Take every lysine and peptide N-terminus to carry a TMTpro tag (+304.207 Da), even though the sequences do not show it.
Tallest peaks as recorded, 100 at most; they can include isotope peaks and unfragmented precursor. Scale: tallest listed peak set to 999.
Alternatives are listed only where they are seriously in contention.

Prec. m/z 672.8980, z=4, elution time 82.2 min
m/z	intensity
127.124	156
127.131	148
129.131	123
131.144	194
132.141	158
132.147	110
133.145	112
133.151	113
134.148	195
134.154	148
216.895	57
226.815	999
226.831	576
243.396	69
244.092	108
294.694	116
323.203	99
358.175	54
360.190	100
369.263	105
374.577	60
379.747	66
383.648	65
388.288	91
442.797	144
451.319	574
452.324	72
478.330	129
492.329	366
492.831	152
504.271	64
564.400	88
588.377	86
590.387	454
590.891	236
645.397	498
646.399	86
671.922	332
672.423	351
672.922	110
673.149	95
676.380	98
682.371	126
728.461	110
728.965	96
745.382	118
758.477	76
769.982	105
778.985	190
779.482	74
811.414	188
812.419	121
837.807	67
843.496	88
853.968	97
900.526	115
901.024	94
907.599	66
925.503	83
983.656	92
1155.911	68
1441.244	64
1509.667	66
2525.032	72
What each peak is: reporter ion = 127.124 | reporter ion = 127.131 | reporter ion = 129.131 | reporter ion = 131.144 | reporter ion = 132.141 | reporter ion = 132.147 | reporter ion = 133.145 | reporter ion = 133.151 | reporter ion = 134.148 | reporter ion = 134.154 | int EN = 244.092 | y2++ = 294.694 | y3++ = 323.203 | int PVY = 360.190 | b1++ = 369.263 | y4++ = 379.747 | b2++ = 442.797 | y1+ = 451.319 | y1+ iso1 = 452.324 | b3++ = 492.329 | b3++ iso1 = 492.831 | y2+ = 588.377 | b5++ = 590.387 | b5++ iso1 = 590.891 | y3+ = 645.397 | y3+ iso1 = 646.399 | b7++ = 728.461 | b7++ iso1 = 728.965 | y4+ = 758.477 | b8-H2O++ = 769.982 | b8++ = 778.985 | b8++ iso1 = 779.482 | b9++ = 843.496 | b10++ = 900.526 | b10++ iso1 = 901.024 | b3+ = 983.656
Ranked matches:
1) KFVPVYITENMIGHK (99%)
Precursor error: -0.9 ppm; Matched intensity: 57%; Backbone bonds with an ion: 12 of 14; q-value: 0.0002

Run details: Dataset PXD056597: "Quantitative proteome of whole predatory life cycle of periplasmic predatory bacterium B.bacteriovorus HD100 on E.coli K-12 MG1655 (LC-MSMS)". The biological material was derived from Bdellovibrio bacteriovorus HD100. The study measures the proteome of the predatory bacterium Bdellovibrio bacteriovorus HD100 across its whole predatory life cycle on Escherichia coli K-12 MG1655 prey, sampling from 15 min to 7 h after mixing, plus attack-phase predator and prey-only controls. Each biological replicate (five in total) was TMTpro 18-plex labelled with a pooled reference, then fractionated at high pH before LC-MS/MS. Cleavage enzyme: trypsin. The mass spectrometer was Orbitrap Fusion Lumos.